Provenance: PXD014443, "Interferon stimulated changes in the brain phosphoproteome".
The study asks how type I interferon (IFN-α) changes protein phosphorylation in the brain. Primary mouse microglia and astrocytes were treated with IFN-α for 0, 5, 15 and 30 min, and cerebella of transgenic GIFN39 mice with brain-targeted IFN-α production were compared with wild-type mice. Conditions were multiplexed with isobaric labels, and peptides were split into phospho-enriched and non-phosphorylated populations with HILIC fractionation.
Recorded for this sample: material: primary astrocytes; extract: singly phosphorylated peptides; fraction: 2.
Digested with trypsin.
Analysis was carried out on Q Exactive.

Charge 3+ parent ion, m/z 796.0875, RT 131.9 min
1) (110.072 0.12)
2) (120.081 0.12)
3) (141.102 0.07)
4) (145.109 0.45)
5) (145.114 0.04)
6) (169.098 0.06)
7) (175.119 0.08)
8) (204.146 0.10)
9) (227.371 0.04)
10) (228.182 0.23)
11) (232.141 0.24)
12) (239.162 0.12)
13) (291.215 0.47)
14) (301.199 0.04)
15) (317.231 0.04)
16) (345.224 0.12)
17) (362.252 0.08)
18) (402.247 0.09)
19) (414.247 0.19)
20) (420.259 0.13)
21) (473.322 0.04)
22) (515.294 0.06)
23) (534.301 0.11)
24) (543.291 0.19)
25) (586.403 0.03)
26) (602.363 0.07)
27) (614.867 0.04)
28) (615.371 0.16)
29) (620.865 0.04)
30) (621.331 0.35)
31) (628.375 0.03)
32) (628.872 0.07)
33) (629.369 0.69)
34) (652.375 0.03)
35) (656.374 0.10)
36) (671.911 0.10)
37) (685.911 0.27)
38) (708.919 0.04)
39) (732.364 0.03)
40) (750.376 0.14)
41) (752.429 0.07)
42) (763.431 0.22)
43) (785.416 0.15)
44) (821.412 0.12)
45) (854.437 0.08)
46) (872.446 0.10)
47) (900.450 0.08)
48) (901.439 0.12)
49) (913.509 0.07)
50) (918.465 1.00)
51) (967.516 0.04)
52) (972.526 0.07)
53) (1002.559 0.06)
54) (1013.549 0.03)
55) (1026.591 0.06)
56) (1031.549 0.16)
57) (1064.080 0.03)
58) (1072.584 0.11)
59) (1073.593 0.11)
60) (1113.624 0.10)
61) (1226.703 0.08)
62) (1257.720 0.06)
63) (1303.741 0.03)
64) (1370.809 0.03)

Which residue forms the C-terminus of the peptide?
Lysine, written K.

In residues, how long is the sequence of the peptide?
Residue count: 17.

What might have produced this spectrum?
(+144.10)-SLS(+79.97)ELESLK(+144.10)LPAESNEK(+144.10) [99%]

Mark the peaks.
int PA-CO at 141.102, tag ion at 145.109, int PA at 169.098, a1+ at 204.146, b1+ at 232.141, y1+ at 291.215, a2+ at 317.231, b2+ at 345.224, y2-H2O+ at 402.247, b3-H3PO4+ at 414.247, y2+ at 420.259, int SLK(+144.10) at 473.322, y3+ at 534.301, b4-H3PO4+ at 543.291, int SLK(+144.10)L at 586.403, int ESLK(+144.10) at 602.363, y4+ at 621.331, b9-H3PO4++ at 629.369, y9++ at 652.375, b5-H3PO4+ at 656.374, b10-H3PO4++ at 685.911, y10++ at 708.919, y5-H2O+ at 732.364, y5+ at 750.376, y11++ at 752.429, parent-H3PO4+++ at 763.431, b6-H3PO4+ at 785.416, y6+ at 821.412, b7-H3PO4+ at 872.446, y7-H2O+ at 900.450, y7-NH3+ at 901.439, y7+ at 918.465, y15-H3PO4++ at 972.526, y8-H2O+ at 1013.549, y8+ at 1031.549, b9-H3PO4+ at 1257.720, y9+ at 1303.741, b10-H3PO4+ at 1370.809

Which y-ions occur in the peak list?
y1, y2, y3, y4, y5, y6, y7, y8, y9, y10 and y11.

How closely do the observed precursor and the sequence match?
Theory gives m/z 796.0875; the error is then 0.0 ppm.

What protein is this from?
Oxysterol-binding protein 1 (Osbp, Q3B7Z2), residues 236 to 252.

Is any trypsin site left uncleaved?
1 in total, after K9.